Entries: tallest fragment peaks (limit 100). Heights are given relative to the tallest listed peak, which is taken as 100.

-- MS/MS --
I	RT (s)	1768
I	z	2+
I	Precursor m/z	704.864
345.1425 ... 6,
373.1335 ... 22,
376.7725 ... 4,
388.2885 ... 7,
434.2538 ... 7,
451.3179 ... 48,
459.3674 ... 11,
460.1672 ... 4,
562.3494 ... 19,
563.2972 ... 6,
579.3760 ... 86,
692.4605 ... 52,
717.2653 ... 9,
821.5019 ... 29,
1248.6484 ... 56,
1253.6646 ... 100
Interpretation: NEESQEIQK(tmtpro)
Reliability: 99%
Calculated monoisotopic mass: 1407.7166 Da
Share of listed intensity explained: 59%
Bonds covered: 6 of 8
Source protein: Rho-associated protein kinase 2 (ROCK2, O75116)
Residues the ladder does not order: N1-E3
Labelled peaks: 345.14 (a3); 373.13 (b3); 451.32 (y1); 460.17 (b4); 562.35 (y2-17); 579.38 (y2); 692.46 (y3); 717.27 (b6); 821.50 (y4)

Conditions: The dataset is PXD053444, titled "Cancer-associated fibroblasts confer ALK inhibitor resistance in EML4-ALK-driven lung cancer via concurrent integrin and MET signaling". Organism: Homo sapiens. The sample: run type: fraction series; extract: whole proteome (no phospho-enrichment); tmt channels: vehicle (DMSO) or ALK inhibitor (AL1), monoculture or coculture with fibroblasts, 4 replicates each; fraction: 19. Cleaved with trypsin. Spectra from Q Exactive.